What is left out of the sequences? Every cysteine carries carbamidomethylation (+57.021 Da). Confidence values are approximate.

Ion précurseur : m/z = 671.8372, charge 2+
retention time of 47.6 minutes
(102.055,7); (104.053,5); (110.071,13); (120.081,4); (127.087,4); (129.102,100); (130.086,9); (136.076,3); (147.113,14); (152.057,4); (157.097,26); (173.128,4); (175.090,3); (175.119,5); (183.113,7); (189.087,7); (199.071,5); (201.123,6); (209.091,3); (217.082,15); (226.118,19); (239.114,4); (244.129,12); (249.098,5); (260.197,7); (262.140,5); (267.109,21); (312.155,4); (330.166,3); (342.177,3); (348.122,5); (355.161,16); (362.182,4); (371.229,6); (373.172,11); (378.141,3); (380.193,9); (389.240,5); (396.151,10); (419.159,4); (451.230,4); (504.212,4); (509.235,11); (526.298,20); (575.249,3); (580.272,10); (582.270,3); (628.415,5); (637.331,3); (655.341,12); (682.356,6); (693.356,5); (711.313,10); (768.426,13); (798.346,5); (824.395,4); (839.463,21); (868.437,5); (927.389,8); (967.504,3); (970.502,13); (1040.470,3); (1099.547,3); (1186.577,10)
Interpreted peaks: 147.113 y1+ +K; 260.197 y2+ +L; 389.240 y3+ +E; 526.298 y4+ +H; 655.341 y5+ +E; 768.426 y6+ +L; 839.463 y7+ +A; 970.502 y8+ +M; 1099.547 y9+ +E; 1186.577 y10+ +S; 157.097 b1+ +(carb)-I; 244.129 b2+ +S; 373.172 b3+ +E; 504.212 b4+ +M; 575.249 b5+ +A; 130.086 y1-NH3+; 371.229 y3-H2O+; 637.331 y5-H2O+; 226.118 b2-H2O+; 355.161 b3-H2O+; 129.102 a1+; 189.087 internal SE-CO; 199.071 internal SE-H2O; 217.082 internal SE; 239.114 internal EH-CO; 249.098 internal EH-H2O; 267.109 internal EH; 348.122 internal SEM; 362.182 internal LEH-H2O; 378.141 internal EHE-H2O; 380.193 internal LEH; 396.151 internal EHE; 419.159 internal SEMA; 451.230 internal ALEH; 509.235 internal LEHE; 102.055 imm. E; 104.053 imm. M; 110.071 imm. H
Proposed peptides:
1) (carb)-ISEMALEHELK: very strong
Elemental formula: C57H95N15O20S | Theoretical neutral mass: 1341.6599 Da | Precursor mass error: -0.0 ppm | Intensity explained: 79% | Protein: Dedicator of cytokinesis protein 8 (DOCK8, Q8NF50) | Organism: Homo sapiens | Observed mass: 1341.660 Da | Order not shown by the fragments: none

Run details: Sampled organism(s): Homo sapiens. Experimental condition: clinical group: histologically normal; time: adult; material: CD4+ T cells; extract: basic reversed-phase peptide fractionation; method: basic reversed-phase fractionation, LTQ Orbitrap Velos; fraction: 14. Digestion protease: trypsin. Ions fragmented via HCD.